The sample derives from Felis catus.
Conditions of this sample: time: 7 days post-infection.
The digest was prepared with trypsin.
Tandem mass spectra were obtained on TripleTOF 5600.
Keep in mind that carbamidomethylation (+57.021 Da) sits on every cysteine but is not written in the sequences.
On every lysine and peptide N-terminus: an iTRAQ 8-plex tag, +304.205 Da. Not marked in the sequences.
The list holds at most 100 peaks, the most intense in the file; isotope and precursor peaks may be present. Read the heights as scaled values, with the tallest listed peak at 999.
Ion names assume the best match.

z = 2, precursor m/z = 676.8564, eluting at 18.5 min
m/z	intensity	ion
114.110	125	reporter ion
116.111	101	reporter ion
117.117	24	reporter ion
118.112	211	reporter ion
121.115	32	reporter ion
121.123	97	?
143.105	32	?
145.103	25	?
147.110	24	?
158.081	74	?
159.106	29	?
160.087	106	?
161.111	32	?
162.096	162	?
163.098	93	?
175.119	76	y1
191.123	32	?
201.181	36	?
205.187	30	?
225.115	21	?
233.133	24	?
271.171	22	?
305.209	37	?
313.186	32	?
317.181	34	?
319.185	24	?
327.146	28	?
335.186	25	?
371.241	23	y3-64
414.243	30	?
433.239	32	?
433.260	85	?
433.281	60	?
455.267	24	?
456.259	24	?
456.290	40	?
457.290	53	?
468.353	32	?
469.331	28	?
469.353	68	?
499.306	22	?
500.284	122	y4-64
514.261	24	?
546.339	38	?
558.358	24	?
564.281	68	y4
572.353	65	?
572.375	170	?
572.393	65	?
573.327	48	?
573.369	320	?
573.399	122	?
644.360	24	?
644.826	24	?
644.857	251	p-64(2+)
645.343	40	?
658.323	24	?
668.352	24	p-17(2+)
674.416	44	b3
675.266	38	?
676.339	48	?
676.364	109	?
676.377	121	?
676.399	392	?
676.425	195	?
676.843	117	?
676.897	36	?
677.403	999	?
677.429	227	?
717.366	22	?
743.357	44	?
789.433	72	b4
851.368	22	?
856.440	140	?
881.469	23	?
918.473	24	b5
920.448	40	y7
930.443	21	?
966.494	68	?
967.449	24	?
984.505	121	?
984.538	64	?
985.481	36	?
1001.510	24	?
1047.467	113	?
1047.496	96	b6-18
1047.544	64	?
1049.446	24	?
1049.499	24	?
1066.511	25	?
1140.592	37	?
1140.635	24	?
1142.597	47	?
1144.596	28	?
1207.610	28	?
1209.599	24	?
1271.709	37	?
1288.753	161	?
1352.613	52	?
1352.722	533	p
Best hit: QLQDEM[Oxidation]LR [strong, 90%]
Elemental formula: C49[13C]7H97N16[15N]O19S | Theoretical neutral mass: 1351.7073 Da | Bond coverage: 5 of 7 | Protein: Lamin A/C (LMNA, A0ABI7X951) | Organism: Felis catus | Measured neutral mass: 1351.698 Da | Stretches of unproven order: L2-Q3, M6-L7